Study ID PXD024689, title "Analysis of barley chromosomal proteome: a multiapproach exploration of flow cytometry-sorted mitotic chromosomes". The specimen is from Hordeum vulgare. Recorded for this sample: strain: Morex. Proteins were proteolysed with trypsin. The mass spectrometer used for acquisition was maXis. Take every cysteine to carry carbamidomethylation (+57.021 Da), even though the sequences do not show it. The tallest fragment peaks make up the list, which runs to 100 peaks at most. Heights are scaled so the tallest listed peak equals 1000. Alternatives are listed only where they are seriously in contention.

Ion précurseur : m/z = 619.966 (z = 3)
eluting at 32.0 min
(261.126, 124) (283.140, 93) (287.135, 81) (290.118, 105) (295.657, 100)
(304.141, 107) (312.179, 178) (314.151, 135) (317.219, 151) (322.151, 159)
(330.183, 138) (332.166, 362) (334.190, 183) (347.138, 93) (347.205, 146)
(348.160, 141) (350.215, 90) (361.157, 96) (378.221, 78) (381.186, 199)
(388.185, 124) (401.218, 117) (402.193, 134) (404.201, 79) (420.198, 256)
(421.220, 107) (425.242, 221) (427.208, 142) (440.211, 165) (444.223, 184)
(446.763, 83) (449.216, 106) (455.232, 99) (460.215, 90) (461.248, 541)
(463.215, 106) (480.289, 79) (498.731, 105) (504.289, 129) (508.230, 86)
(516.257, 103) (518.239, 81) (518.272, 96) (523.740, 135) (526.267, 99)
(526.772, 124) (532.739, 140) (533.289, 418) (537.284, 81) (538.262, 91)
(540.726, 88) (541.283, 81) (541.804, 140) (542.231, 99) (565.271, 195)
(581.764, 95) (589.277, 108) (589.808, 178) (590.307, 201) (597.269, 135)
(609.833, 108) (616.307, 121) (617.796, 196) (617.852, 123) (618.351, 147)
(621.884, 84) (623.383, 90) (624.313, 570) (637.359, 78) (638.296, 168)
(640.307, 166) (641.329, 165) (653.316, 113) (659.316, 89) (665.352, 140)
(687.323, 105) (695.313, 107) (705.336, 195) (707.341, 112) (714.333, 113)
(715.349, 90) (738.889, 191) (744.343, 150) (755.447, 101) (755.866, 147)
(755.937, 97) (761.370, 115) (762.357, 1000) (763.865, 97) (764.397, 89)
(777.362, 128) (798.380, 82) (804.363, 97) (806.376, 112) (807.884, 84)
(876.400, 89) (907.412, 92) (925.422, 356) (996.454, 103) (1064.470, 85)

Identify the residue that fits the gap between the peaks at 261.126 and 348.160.
It works out to 87.034, which fits serine (S) (residue mass 87.032).

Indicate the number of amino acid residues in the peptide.
It has 16 residues.

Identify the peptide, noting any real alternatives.
M[+15.9949]LSPHVLGMDHYNTAR [good]

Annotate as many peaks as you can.
y3 at 347.205; y4 at 461.248; y5 at 624.313; y6 at 761.370; y6^2 at 381.186; y7 at 876.400; y9 at 1064.470; y9^2 at 532.739; y10^2 at 589.277; y12^2 at 707.341; y13^2 at 755.866; b2 at 261.126; b3 at 348.160; b11^2 at 617.796; y3-NH3 at 330.183; y4-NH3 at 444.223; y6-NH3 at 744.343; b4-H2O at 427.208; b5-CH4SO at 518.272; b6-H2O^2 at 332.166; internal-NTA at 287.135; internal-SPH-H2O at 304.141; internal-SPH at 322.151; internal-PHV at 334.190; internal-SPHV at 421.220

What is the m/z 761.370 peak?
The ion observed at m/z 761.370 is y6. It represents the last 6 residues (HYNTAR), charge 1+.

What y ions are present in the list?
y3, y4, y5, y6, y7, y9, y10, y12 and y13.